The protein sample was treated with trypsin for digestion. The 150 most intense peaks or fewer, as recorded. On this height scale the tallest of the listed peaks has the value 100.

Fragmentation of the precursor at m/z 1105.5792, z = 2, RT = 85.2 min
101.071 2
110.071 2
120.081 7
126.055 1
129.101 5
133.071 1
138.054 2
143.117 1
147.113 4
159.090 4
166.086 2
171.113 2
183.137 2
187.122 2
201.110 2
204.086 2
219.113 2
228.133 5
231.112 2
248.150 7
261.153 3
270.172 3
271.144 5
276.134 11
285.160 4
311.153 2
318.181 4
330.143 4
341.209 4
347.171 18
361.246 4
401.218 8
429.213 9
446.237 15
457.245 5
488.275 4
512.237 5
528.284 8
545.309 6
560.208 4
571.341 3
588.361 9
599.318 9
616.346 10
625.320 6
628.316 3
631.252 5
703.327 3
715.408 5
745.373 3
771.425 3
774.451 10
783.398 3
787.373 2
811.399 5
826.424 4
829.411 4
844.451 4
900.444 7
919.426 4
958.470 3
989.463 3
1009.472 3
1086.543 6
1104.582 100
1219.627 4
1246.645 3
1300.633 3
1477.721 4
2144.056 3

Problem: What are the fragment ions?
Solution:
- 347.171: b3
- 446.237: b4
- 276.134: b2
- 616.346: b6
- 774.451: y6
- 429.213: b4-NH3
- 599.318: b6-NH3
- 528.284: b5-NH3
- 120.081: immonium F
- 545.309: b5
- 715.408: b7
- 129.101: y1-H2O
- 228.133: NL internal
- 147.113: y1
- 159.090: immonium W
- 1477.721: y12-H2O
- 330.143: b3-NH3
- 318.181: FAV internal
- 844.451: b8
- 361.246: y3
- 571.341: y5-NH3
- 171.113: AV internal
- 101.071: a1
- 219.113: FA internal
- 143.117: AV-CO internal

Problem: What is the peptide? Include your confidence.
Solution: QFAVVAVEQAETYWNLITK
Match confidence: secure, 99%

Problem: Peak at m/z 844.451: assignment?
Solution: Peak m/z 844.451 -> b8: the first 8 residues (QFAVVAVE), charge 1+.